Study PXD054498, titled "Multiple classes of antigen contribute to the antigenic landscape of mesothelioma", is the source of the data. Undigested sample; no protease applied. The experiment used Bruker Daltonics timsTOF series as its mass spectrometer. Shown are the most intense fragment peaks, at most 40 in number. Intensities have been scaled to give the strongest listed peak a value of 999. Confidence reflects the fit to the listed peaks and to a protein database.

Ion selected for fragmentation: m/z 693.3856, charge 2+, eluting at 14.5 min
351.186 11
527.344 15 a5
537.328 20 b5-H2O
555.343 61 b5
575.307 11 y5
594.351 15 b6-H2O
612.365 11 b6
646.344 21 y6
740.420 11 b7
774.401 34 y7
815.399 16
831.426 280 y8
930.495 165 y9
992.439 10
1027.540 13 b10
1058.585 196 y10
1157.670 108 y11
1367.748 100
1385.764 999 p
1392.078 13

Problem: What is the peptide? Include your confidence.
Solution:
1. EVVKVGQASEIAR (0.99)

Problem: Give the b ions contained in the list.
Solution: b5, b6, b7 and b10.

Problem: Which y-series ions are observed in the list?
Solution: y5, y6, y7, y8, y9, y10 and y11.